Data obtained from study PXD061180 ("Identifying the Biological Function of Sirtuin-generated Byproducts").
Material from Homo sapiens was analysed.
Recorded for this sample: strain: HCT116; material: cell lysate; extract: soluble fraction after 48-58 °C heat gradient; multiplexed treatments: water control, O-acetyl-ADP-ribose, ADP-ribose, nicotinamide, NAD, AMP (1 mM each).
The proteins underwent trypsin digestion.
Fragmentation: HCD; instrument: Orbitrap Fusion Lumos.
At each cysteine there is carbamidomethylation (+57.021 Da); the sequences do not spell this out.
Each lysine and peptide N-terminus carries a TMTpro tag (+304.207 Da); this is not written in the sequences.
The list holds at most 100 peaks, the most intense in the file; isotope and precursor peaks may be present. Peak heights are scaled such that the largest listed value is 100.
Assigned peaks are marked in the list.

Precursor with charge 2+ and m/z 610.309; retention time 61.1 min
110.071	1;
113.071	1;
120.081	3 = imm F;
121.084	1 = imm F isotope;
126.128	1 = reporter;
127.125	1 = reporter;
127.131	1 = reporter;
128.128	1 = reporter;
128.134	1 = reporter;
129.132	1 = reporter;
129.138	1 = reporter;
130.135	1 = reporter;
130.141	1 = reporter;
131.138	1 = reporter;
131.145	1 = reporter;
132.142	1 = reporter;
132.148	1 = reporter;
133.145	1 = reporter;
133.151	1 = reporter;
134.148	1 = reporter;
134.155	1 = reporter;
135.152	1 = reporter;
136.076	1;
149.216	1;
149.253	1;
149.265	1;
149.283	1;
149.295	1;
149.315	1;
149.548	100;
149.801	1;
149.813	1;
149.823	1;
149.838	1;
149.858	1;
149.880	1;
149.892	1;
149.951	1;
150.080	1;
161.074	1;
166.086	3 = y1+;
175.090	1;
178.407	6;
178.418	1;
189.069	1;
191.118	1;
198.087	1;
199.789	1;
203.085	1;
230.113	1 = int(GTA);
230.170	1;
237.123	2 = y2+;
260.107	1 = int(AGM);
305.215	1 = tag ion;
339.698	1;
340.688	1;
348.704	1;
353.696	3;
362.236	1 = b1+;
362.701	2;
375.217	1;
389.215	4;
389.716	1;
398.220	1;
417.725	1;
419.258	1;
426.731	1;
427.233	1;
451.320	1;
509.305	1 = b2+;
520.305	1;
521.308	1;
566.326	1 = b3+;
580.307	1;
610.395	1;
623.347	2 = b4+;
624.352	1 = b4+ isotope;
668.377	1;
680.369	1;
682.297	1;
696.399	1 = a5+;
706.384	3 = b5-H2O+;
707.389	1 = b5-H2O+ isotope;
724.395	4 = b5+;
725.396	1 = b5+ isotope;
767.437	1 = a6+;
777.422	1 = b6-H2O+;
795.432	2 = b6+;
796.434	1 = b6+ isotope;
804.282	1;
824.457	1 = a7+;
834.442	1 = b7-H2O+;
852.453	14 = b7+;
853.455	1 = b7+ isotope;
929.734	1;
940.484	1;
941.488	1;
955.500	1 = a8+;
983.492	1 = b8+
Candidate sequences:
1) GFGGTAGMAF (prob. 0.99)
Mods: only the fixed ones; Monoisotopic mass: 1218.6028 Da; Share of listed intensity explained: 29%; Backbone bonds with an ion: 9 of 9; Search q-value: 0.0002; Protein's organism: Homo sapiens; Measured neutral mass: 1218.603 Da; Termini: one end was not made by the enzyme